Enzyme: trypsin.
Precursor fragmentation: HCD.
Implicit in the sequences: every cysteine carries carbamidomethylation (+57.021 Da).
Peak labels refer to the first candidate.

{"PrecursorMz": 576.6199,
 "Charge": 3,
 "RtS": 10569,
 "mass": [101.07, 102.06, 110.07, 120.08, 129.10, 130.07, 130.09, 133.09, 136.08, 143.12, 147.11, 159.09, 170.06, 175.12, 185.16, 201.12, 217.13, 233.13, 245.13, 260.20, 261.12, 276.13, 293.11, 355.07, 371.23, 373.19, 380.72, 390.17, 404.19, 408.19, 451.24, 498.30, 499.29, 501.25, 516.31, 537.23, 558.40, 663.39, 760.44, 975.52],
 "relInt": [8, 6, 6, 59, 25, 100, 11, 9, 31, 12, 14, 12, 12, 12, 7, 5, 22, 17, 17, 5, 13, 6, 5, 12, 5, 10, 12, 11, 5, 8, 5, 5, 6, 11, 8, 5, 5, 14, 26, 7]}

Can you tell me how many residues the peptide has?
14 residues long.

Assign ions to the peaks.
imm Q at 101.07, imm E at 102.06, imm F at 120.08, y1-H2O at 129.10, y1-NH3 at 130.09, imm Y at 136.08, y1 at 147.11, imm W at 159.09, a2 at 217.13, PY-CO internal at 233.13, b2 at 245.13, y2 at 260.20, PY internal at 261.12, FQ internal at 276.13, YE internal at 293.11, y3-NH3 at 371.23, PFQ internal at 373.19, y6++ at 380.72, PYE internal at 390.17, FQQ internal at 404.19, b3 at 408.19, y4-H2O at 498.30, y4-NH3 at 499.29, PFQQ internal at 501.25, y4 at 516.31, b4 at 537.23, y5 at 663.39, y6 at 760.44

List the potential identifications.
* FPYESWGTPFQQLK: 0.99